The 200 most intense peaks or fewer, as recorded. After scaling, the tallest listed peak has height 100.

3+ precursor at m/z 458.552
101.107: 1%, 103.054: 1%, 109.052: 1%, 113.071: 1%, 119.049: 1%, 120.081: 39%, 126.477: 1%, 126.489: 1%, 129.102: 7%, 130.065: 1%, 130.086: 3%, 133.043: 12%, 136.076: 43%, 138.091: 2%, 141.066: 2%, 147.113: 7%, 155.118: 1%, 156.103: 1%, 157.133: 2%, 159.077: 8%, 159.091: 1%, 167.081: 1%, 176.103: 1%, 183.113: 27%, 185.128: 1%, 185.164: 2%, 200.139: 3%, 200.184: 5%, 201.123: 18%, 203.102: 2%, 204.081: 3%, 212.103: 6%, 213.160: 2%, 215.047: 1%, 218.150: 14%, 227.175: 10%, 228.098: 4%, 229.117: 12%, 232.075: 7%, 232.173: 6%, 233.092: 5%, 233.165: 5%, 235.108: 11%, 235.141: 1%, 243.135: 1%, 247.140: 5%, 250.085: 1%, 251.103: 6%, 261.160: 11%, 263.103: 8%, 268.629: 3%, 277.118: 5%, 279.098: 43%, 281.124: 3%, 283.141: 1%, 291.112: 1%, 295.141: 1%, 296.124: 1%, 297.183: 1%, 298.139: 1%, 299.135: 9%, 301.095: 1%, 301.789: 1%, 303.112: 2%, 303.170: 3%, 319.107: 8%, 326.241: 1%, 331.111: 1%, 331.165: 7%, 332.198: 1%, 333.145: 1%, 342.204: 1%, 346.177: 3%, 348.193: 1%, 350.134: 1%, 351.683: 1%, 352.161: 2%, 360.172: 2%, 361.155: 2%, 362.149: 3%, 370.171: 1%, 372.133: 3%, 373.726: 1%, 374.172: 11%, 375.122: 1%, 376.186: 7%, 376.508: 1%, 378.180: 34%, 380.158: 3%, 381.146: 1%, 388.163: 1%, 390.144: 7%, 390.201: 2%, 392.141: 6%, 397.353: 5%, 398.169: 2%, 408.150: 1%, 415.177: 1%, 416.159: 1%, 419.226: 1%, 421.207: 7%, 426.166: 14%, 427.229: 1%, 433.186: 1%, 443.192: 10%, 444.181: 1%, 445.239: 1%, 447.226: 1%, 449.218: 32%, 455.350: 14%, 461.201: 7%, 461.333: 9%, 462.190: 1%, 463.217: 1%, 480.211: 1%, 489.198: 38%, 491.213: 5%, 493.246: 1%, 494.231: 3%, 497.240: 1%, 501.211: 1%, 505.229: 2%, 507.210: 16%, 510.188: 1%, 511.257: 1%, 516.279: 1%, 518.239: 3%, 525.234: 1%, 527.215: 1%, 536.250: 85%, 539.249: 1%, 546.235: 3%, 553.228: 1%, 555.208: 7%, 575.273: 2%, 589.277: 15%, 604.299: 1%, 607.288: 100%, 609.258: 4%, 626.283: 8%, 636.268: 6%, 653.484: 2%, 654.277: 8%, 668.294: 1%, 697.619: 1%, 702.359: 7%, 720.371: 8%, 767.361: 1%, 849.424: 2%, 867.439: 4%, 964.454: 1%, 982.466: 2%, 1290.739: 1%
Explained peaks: 147.113 is y1 +K | 218.150 is y2 +A | 378.180 is y3 +C[Carbamidomethyl] | 449.218 is y4 +A | 536.250 is y5 +S | 268.629 is y5 2+ | 607.288 is y6 +A | 720.371 is y7 +L | 867.439 is y8 +F | 982.466 is y9 +D | 229.117 is b2 +EV | 507.210 is b4 +YD | 654.277 is b5 +F | 767.361 is b6 +L | 129.102 is y1-H2O | 130.086 is y1-NH3 | 200.139 is y2-H2O | 360.172 is y3-H2O | 361.155 is y3-NH3 | 518.239 is y5-H2O | 589.277 is y6-H2O | 295.141 is y6-H2O 2+ | 702.359 is y7-H2O | 351.683 is y7-H2O 2+ | 849.424 is y8-H2O | 964.454 is y9-H2O | 374.172 is b3-H2O | 489.198 is b4-H2O | 636.268 is b5-H2O | 201.123 is a2 | 626.283 is a5 | 141.066 is internal AS-H2O | 157.133 is internal LA-CO | 159.077 is internal AS | 185.128 is internal LA | 204.081 is internal AC[Carbamidomethyl]-CO | 232.075 is internal AC[Carbamidomethyl] | 233.165 is internal FL-CO | 235.108 is internal DF-CO | 251.103 is internal YD-CO | 261.160 is internal FL | 263.103 is internal DF | 279.098 is internal YD | 301.095 is internal SAC[Carbamidomethyl]-H2O | 303.112 is internal AC[Carbamidomethyl]A | 319.107 is internal SAC[Carbamidomethyl] | 332.198 is internal FLA | 376.186 is internal DFL | 390.144 is internal ASAC[Carbamidomethyl] | 419.226 is internal FLAS | 426.166 is internal YDF | 447.226 is internal DFLA | 525.234 is internal VYDF | 539.249 is internal YDFL | 101.107 is Imm-K | 120.081 is Imm-F | 133.043 is Imm-C(cam) | 136.076 is Imm-Y
Possible peptides:
* EVYDFLASAC[Carbamidomethyl]AK | 99%
PTMs: carbamidomethylation on C10
Bond coverage: 10 of 11
From protein: Aconitate hydratase, mitochondrial (SMACR_03518, A0A8S9A201)
Residues whose order the peaks leave open: E1-V2

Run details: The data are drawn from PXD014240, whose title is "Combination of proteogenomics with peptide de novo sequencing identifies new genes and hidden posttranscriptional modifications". The sample comes from Sordaria macrospora. Conditions of this sample: strain: R19027 (wild type); genotype: wild type; genome: PRJNA391581; material: mycelium; time: 7 days; medium: BMM liquid medium; method: trypsin digestion, pH 8. Enzyme: trypsin.